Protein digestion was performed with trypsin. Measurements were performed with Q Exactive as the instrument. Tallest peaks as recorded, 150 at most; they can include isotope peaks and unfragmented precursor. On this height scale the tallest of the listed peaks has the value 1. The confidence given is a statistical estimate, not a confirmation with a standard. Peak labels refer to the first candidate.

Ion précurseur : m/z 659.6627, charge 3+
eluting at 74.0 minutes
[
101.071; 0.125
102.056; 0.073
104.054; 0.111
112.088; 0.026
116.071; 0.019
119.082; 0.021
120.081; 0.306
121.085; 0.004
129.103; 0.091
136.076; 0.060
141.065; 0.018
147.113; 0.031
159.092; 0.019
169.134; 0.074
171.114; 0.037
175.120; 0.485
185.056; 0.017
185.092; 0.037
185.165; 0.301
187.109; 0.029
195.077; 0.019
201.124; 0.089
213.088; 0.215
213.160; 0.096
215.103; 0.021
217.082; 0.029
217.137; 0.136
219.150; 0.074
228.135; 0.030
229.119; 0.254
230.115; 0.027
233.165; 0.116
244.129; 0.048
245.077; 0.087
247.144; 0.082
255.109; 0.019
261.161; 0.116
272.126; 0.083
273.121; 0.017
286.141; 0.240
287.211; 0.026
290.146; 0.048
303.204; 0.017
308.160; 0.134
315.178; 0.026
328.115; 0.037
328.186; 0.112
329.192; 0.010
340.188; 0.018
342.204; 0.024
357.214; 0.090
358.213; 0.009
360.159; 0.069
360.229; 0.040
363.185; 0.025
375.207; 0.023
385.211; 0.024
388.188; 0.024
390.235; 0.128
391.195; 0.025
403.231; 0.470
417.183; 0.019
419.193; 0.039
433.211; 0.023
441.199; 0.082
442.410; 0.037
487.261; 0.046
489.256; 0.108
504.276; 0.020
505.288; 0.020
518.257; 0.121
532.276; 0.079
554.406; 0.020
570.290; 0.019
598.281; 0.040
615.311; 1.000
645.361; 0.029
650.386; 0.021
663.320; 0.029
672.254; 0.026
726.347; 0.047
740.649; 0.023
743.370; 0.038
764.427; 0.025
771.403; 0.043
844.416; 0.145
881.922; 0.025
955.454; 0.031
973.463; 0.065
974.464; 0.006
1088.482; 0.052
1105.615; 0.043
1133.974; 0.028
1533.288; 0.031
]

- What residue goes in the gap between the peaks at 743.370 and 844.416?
  The gap amounts to 101.046; the matching residue is threonine (T) at residue mass 101.048.

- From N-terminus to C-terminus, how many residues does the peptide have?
  Number of residues: 17.

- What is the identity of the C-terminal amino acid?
  The residue is arginine (R).

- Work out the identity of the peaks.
  175.120 (y(1)+), 290.146 (y(2)+), 403.231 (y(3)+), 518.257 (y(4)+), 615.311 (y(5)+), 308.160 (y(5)++), 743.370 (y(6)+), 844.416 (y(7)+), 973.463 (y(8)+), 1088.482 (y(9)+), 171.114 (b(2)+), 286.141 (b(3)+), 385.211 (b(4)+), 532.276 (b(5)+), 645.361 (b(6)+), 273.121 (y(2)-NH3+), 598.281 (y(5)-NH3+), 726.347 (y(6)-NH3+), 363.185 (y(6)-H2O++), 955.454 (y(8)-H2O+), 357.214 (a(4)+), 185.092 (internal-PD-CO), 187.109 (internal-DV-CO), 201.124 (internal-LD-CO), 213.088 (internal-PD), 215.103 (internal-DV), 217.082 (internal-DE-CO), 219.150 (internal-VF-CO), 229.119 (internal-LD), 230.115 (internal-TQ), 233.165 (internal-FL-CO), 245.077 (internal-DE), 247.144 (internal-VF), 261.161 (internal-FL), 272.126 (internal-GDV), 360.159 (internal-MLD), 360.229 (internal-VFL), 419.193 (internal-GDVF), 441.199 (internal-PDID), 505.288 (internal-FLML), 101.071 (imm(Q)), 102.056 (imm(E)), 104.054 (imm(M)), 112.088 (imm(R-NH3)), 120.081 (imm(F)), 121.085 (imm(F) 13C), 974.464 (y(8)+ 13C)

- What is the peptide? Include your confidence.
  IGDVFLMLDETQPDIDR (firm)

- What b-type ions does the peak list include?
  b2, b3, b4, b5 and b6.

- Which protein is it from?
  Crp/Fnr family transcriptional regulator (FUT82_12825, A0A0B7H1V2, Treponema phagedenis), residues 133 to 149.

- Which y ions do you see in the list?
  y1, y2, y3, y4, y5, y6, y7, y8 and y9.